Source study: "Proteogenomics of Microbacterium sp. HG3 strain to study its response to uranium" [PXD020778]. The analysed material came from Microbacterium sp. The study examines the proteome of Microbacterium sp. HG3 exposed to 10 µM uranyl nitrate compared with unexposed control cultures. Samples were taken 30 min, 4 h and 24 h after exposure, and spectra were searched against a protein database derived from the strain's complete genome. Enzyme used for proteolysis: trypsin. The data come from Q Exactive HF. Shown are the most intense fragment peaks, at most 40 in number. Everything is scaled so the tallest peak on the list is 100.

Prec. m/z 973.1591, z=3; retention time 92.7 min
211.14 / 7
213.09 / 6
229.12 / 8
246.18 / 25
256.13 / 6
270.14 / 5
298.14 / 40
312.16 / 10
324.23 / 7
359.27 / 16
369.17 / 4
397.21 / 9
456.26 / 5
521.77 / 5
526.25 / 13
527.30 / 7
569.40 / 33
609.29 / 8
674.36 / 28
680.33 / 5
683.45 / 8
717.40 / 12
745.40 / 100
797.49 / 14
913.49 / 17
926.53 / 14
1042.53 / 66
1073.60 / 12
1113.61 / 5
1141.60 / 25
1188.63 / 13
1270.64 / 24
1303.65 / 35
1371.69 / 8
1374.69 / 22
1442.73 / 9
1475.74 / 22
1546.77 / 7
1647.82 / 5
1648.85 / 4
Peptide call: RAEVAFAPAEVETATADDFENNPLLVK, 0.99
Chemical formula: C129H201N33O44
Calculated mass: 2916.4505 Da
Error: +1.7 ppm
Matched intensity: 91%
Cleavages seen: 18 of 26
Fragment assignments:
211.14: int. PL
229.12: int. EV
246.18: y2
298.14: int. PAE
324.23: int. PLL
359.27: y3
397.21: int. PAEV
521.77: b10²⁺
526.25: int. PAEVE
569.40: y5
674.36: b6
683.45: y6
717.40: a7
745.40: b7
797.49: y7
913.49: b9
926.53: y8
1042.53: b10
1073.60: y9
1113.61: a11
1141.60: b11
1188.63: y10
1270.64: b12
1303.65: y11
1371.69: b13
1374.69: y12
1442.73: b14
1475.74: y13
1546.77: y14
1647.82: y15